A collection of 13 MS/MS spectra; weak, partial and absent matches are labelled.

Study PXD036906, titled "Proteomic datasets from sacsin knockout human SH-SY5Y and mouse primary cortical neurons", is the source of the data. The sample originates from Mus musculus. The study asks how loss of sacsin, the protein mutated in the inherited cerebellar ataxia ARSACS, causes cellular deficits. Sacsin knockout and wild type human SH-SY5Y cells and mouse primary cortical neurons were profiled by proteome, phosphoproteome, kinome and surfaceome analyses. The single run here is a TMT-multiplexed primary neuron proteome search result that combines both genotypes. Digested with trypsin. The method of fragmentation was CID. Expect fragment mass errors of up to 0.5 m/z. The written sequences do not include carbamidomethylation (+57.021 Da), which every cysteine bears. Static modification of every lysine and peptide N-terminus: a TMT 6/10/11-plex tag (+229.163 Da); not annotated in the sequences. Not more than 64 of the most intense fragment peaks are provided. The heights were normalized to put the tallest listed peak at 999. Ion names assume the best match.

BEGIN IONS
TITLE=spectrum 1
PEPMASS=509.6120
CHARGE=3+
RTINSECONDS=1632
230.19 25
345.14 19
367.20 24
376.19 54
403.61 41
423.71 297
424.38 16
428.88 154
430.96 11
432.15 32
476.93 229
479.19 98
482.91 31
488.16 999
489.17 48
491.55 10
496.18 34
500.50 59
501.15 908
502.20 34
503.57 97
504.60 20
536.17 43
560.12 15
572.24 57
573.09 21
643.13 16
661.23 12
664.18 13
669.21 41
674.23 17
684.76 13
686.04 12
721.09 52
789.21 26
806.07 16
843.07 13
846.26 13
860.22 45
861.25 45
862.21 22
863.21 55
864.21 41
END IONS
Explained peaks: {"376.19": "y(1) +K", "536.17": "y(2) +C", "721.09": "y(4) +GQ", "669.21": "b(3) +YYL", "403.61": "b(4)(2+) +H", "863.21": "b(5) +G", "432.15": "b(5)(2+)", "496.18": "b(6)(2+) +Q", "423.71": "b(5)-H2O(2+) or b(5)-NH3(2+)", "503.57": "precursor-H2O(3+)"}
Best match: YYLHGQCK
Est. probability: 90%
Runners-up: none
Monoisotopic mass: 1525.8117 Da; Intensity explained: 20%; Bond coverage: 5 of 7; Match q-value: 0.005

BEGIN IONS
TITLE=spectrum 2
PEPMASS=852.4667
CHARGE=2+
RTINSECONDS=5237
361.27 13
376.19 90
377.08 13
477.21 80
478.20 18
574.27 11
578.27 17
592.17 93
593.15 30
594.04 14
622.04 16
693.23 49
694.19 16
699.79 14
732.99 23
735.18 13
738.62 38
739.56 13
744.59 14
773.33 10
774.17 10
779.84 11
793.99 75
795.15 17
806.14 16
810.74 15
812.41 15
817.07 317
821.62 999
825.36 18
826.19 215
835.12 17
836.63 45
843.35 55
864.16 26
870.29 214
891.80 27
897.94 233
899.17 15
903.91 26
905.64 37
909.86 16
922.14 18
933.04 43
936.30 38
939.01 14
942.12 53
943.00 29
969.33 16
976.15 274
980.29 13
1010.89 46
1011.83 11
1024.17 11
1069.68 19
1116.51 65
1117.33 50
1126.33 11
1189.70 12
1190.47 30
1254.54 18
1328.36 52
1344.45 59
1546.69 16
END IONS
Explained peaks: {"376.19": "y(1) +K", "836.63": "y(5)-H2O", "843.35": "precursor-H2O(2+)", "377.08": "y(1) isotope"}
Best match: GTSFLDYLSDK
Est. probability: 60%
Runners-up: none

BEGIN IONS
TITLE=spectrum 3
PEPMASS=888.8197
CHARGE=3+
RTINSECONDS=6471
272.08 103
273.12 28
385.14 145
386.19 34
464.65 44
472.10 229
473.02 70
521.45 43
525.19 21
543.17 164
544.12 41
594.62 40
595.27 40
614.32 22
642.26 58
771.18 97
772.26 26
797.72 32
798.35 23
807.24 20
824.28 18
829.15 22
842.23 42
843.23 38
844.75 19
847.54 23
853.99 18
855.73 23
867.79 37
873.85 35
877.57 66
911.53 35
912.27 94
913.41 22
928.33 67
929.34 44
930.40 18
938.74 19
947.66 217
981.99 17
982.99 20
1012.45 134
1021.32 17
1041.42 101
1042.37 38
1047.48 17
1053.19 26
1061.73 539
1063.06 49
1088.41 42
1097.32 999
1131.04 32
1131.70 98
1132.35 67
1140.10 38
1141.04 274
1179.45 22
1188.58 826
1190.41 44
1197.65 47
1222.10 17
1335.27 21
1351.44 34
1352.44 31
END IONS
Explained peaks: {"272.08": "y(2) +PR", "385.14": "y(3) +L", "472.10": "y(4) +S", "543.17": "y(5) +A", "642.26": "y(6) +V", "771.18": "y(7) +E", "842.23": "y(8) +A", "614.32": "b(4)", "928.33": "b(7) +TNV", "1041.42": "b(8) +L", "1188.58": "b(9) +F", "797.72": "b(12)(2+) +YNE", "912.27": "b(14)(2+) +DL", "947.66": "b(15)(2+) +A", "1012.45": "b(16)(2+) +E", "1061.73": "b(17)(2+) +V", "1097.32": "b(18)(2+) +A", "1141.04": "b(19)(2+) +S", "525.19": "y(5)-H2O", "1131.70": "b(19)-H2O(2+)", "473.02": "y(4) isotope", "544.12": "y(5) isotope", "772.26": "y(7) isotope", "929.34": "b(7) isotope", "1042.37": "b(8) isotope"}
Best match: ALSITNVLFYNEDLAEVASLPR
Est. probability: 99%
Runners-up: none
Monoisotopic mass: 2663.4373 Da; Intensity explained: 79%; Bond coverage: 12 of 21; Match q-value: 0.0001

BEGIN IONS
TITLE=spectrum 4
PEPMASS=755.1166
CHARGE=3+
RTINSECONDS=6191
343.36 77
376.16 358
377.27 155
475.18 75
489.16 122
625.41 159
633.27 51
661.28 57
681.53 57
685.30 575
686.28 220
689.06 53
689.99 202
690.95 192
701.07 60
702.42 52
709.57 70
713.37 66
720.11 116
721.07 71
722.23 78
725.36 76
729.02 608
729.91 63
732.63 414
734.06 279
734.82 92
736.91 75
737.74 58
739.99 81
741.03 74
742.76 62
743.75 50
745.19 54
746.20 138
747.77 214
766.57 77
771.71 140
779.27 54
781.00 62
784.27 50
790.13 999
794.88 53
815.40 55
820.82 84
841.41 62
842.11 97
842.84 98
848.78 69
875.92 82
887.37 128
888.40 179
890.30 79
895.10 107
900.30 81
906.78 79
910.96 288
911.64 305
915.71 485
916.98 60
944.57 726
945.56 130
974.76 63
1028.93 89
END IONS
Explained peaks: {"376.16": "y(1) +K", "685.30": "y(4) +PIV", "625.41": "b(9)(2+)", "689.99": "b(10)(2+) +E", "790.13": "b(12)(2+) +EA", "895.10": "b(14)(2+) +PI", "944.57": "b(15)(2+) +V", "734.06": "y(11)-H2O(2+)", "686.28": "y(4) isotope"}
Best match: YLATTPFLLEEAPIVK
Est. probability: 90%
Runners-up: none
Monoisotopic mass: 2262.3281 Da; Intensity explained: 36%; Bond coverage: 5 of 15; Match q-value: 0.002

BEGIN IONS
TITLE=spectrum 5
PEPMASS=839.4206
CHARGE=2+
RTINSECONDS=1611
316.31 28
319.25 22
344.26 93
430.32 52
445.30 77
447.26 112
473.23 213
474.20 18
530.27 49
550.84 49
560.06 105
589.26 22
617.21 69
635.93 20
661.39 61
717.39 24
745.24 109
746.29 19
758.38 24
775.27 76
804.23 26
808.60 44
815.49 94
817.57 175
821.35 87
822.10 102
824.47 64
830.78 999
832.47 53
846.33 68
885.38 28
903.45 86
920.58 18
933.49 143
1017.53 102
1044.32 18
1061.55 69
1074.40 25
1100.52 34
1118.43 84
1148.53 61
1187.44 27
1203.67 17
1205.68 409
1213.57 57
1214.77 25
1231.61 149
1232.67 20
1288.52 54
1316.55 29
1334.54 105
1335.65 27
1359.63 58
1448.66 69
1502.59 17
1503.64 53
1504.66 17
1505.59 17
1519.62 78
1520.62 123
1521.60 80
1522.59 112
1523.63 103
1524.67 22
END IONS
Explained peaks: {"319.25": "y(3) +GSR", "447.26": "y(5) +GA", "661.39": "y(7) +TI", "775.27": "y(8) +N", "846.33": "y(9) +A", "933.49": "y(10) +S", "1061.55": "y(11) +Q", "1148.53": "y(12) +S", "1205.68": "y(13) +G", "1334.54": "y(14) +E", "344.26": "b(1) +N", "473.23": "b(2) +E", "530.27": "b(3) +G", "617.21": "b(4) +S", "745.24": "b(5) +Q", "832.47": "b(6) +S", "903.45": "b(7) +A", "1017.53": "b(8) +N", "1118.43": "b(9) +T", "1231.61": "b(10) +I", "1288.52": "b(11) +G", "1359.63": "b(12) +A", "1503.64": "b(14) +GS", "430.32": "y(5)-NH3", "758.38": "y(8)-NH3", "1316.55": "y(14)-H2O", "815.49": "b(6)-NH3", "885.38": "b(7)-H2O", "1100.52": "b(9)-H2O", "1213.57": "b(10)-H2O", "316.31": "a(1)", "445.30": "a(2)", "589.26": "a(4)", "717.39": "a(5)", "830.78": "precursor-H2O(2+)", "474.20": "b(2) isotope", "746.29": "b(5) isotope", "1214.77": "b(10)-H2O isotope", "1232.67": "b(10) isotope", "1335.65": "y(14) isotope", "1504.66": "b(14) isotope"}
Best match: NEGSQSANTIGAGSR
Est. probability: 99%
Runners-up: none
Monoisotopic mass: 1676.8281 Da; Intensity explained: 74%; Bond coverage: 13 of 14; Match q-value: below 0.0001

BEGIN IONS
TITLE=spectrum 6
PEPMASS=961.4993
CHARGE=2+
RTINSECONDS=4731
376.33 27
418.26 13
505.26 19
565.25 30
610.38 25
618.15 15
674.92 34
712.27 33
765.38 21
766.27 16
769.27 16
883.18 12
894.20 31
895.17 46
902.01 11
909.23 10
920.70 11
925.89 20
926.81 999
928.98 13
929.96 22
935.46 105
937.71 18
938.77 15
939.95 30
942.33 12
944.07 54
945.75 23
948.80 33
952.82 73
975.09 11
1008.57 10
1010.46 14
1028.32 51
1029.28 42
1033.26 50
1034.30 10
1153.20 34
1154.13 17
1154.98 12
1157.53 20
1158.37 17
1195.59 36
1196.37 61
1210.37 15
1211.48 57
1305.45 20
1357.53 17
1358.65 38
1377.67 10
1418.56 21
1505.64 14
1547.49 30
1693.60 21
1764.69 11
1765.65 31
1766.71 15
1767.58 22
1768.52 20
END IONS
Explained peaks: {"376.33": "y(1) +K", "765.38": "y(4) +FIE", "894.20": "y(5) +E", "565.25": "b(3) +STF", "712.27": "b(4) +F", "1028.32": "b(8)", "1157.53": "b(9) +E", "895.17": "b(7)-H2O", "1029.28": "b(8) isotope", "1158.37": "b(9) isotope"}
Best match: STFFGGSDEFIEK
Est. probability: 90%
Runners-up: none
Monoisotopic mass: 1920.9875 Da; Intensity explained: 13%; Bond coverage: 5 of 12; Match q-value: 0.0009

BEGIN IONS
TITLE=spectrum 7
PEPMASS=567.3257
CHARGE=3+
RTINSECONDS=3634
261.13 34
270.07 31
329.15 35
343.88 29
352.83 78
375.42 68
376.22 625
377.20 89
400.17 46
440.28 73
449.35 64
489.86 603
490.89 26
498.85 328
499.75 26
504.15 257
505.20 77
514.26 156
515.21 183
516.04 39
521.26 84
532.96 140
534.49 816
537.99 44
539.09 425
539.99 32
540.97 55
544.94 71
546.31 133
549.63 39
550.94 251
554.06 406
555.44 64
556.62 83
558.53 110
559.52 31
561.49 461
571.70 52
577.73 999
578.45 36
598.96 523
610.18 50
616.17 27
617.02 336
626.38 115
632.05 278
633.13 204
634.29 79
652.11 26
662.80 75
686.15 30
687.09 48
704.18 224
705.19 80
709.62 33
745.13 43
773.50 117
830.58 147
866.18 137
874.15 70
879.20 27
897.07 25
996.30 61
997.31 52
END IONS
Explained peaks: {"376.22": "y(1) +K", "504.15": "y(2) +Q", "704.18": "y(4) +AE", "554.06": "y(8)(2+)", "329.15": "b(1) +V", "400.17": "b(2) +A", "996.30": "b(8)", "498.85": "b(8)(2+)", "534.49": "b(9)(2+) +A", "598.96": "b(10)(2+) +E", "662.80": "b(11)(2+) +Q", "616.17": "y(3)-NH3", "489.86": "b(8)-H2O(2+)", "561.49": "precursor-H2O(3+)", "377.20": "y(1) isotope", "505.20": "y(2) isotope", "705.19": "y(4) isotope"}
Best match: VAPPSESVAEQK
Est. probability: 99%
Runners-up: none
Monoisotopic mass: 1698.9558 Da; Intensity explained: 47%; Bond coverage: 7 of 11; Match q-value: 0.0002

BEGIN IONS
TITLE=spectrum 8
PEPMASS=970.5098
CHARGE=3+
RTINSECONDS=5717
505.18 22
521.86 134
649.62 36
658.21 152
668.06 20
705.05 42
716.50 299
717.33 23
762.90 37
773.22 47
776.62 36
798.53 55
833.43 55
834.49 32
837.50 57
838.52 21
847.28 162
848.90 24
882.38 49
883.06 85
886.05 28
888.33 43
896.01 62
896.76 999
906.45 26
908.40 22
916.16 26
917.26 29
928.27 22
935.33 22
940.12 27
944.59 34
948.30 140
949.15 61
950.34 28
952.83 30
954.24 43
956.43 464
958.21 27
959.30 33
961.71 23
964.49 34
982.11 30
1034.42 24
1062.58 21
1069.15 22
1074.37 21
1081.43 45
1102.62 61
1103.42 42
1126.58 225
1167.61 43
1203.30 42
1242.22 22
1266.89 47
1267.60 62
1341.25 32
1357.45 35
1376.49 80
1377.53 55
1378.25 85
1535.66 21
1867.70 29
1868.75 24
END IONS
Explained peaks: {"658.21": "y(5)", "773.22": "y(6) +D", "521.86": "y(8)(2+) +RL", "1074.37": "y(18)(2+)", "716.50": "y(18)(3+)", "1167.61": "y(20)(2+) +EG", "505.18": "b(2) +FQ", "1081.43": "b(8)", "1357.45": "b(10) +LY", "1867.70": "b(15)", "1069.15": "b(17)(2+) +RL", "1126.58": "b(18)(2+) +D", "956.43": "y(16)-NH3(2+)", "1868.75": "b(15) isotope"}
Best match: FQAEGGYVLYPQIGDRLDLLCPR
Est. probability: 99%
Runners-up: none
Monoisotopic mass: 2908.5108 Da; Intensity explained: 33%; Bond coverage: 8 of 22; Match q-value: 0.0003

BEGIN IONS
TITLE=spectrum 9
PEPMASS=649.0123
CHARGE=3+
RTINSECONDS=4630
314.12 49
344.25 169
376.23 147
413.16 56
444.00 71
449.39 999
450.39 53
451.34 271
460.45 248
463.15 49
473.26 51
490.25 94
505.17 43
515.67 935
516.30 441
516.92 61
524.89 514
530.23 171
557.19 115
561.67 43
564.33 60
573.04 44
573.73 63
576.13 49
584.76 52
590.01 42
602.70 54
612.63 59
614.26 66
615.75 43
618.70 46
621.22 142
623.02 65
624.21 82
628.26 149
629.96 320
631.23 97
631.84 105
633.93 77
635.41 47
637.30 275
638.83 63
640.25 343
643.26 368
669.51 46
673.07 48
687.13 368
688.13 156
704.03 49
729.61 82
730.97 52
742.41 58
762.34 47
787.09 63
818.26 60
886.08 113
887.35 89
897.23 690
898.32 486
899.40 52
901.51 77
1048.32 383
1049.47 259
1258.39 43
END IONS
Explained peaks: {"590.01": "y(5)", "687.13": "y(6) +P", "344.25": "y(6)(2+)", "897.23": "y(8) +PL", "449.39": "y(8)(2+)", "621.22": "y(11)(2+) +NTE", "557.19": "b(3) +DLV", "818.26": "b(5) +FN", "1048.32": "b(7) +TE", "524.89": "b(7)(2+)", "1258.39": "b(9) +PL", "629.96": "b(9)(2+)", "886.08": "b(14)(2+)", "515.67": "b(7)-H2O(2+)", "762.34": "b(12)-H2O(2+)", "643.26": "precursor-H2O(3+)", "688.13": "y(6) isotope", "898.32": "y(8) isotope", "1049.47": "b(7) isotope"}
Best match: DLVFNTEPLPSVDNR
Est. probability: 90%
Runners-up: none
Monoisotopic mass: 1944.0155 Da; Intensity explained: 59%; Bond coverage: 7 of 14; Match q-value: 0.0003

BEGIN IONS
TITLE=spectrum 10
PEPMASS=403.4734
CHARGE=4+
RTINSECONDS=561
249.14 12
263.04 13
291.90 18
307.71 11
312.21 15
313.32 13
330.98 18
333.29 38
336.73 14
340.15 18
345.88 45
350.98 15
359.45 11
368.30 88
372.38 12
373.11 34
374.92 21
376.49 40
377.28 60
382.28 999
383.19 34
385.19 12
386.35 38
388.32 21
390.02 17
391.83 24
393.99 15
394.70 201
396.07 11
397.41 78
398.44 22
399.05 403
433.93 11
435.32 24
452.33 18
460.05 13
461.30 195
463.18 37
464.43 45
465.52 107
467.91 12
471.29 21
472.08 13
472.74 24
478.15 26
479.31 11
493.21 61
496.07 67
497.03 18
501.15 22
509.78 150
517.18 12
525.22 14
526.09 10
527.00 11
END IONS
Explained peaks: {"471.29": "b(3) +GLA", "461.30": "b(7)(2+)", "509.78": "b(8)(2+) +P", "382.28": "b(2)-H2O or y(3)-NH3"}
Best match: GLAANHQPPPSHR
Est. probability: 95%
Runners-up: none
Monoisotopic mass: 1609.8640 Da; Intensity explained: 41%; Bond coverage: 3 of 12; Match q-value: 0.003

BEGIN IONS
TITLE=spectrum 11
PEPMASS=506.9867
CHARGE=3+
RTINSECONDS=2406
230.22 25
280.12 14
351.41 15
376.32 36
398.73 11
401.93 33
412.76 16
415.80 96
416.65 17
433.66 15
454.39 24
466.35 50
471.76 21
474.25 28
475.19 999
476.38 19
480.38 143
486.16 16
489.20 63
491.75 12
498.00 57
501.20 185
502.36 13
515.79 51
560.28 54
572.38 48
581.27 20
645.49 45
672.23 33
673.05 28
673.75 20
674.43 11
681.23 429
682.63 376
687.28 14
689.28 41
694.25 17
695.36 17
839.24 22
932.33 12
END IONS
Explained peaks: {"376.32": "y(1) +K", "489.20": "y(2) +L", "560.28": "y(3) +A", "689.28": "y(4) +E", "415.80": "b(3)(2+) +KNE", "480.38": "b(4)(2+) +E", "515.79": "b(5)(2+) +A", "572.38": "b(6)(2+) +L", "501.20": "precursor-H2O(3+)"}
Best match: KNEEALK
Est. probability: 99%
Runners-up: none
Monoisotopic mass: 1517.9386 Da; Intensity explained: 23%; Bond coverage: 4 of 6; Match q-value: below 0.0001

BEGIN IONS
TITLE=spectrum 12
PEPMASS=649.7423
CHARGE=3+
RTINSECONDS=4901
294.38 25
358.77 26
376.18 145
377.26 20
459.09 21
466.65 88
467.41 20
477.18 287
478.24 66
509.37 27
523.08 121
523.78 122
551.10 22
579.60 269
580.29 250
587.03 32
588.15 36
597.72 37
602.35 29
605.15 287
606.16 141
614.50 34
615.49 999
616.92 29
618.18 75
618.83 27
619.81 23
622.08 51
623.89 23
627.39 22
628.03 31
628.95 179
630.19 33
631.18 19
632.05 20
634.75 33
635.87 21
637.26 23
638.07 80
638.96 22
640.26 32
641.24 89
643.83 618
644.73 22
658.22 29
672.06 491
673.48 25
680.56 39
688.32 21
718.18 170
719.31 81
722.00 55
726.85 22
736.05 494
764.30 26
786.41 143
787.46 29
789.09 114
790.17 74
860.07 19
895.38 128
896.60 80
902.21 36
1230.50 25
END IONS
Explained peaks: {"376.18": "y(1) +K", "477.18": "y(2) +T", "605.15": "y(3) +Q", "718.18": "y(4) +L", "789.09": "y(5) +A", "466.65": "b(4)(2+)", "523.78": "b(5)(2+) +L", "579.60": "b(6)(2+) +L", "615.49": "b(7)(2+) +A", "672.06": "b(8)(2+) +L", "736.05": "b(9)(2+) +Q", "786.41": "b(10)(2+) +T", "459.09": "y(2)-H2O", "588.15": "y(3)-NH3", "688.32": "a(2)", "643.83": "precursor-H2O(3+)", "377.26": "y(1) isotope", "478.24": "y(2) isotope", "606.16": "y(3) isotope", "719.31": "y(4) isotope", "790.17": "y(5) isotope"}
Best match: KESELLALQTK
Est. probability: 85%
Runners-up: KDTELLALQTK, probability 15%
Monoisotopic mass: 1946.2021 Da; Intensity explained: 70%; Bond coverage: 7 of 10; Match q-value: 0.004

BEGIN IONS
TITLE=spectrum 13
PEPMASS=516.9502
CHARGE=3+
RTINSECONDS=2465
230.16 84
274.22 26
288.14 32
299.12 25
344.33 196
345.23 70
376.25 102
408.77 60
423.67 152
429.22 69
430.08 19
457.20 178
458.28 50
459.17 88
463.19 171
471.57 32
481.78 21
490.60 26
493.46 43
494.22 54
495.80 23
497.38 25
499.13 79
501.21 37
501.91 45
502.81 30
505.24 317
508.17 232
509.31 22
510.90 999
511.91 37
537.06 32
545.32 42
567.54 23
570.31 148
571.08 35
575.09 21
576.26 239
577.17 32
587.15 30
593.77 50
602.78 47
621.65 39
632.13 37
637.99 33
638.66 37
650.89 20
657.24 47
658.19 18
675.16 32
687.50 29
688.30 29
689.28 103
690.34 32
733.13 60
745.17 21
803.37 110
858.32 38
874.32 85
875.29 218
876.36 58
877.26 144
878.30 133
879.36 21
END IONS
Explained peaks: {"274.22": "y(2) +VR", "545.32": "y(5) +SLA", "344.33": "b(1) +N", "459.17": "b(6)(2+)", "510.90": "precursor-H2O(3+)"}
Best match: NACLQTSSLAVR
Est. probability: 99%
Runners-up: none
Monoisotopic mass: 1547.8293 Da; Intensity explained: 25%; Bond coverage: 4 of 11; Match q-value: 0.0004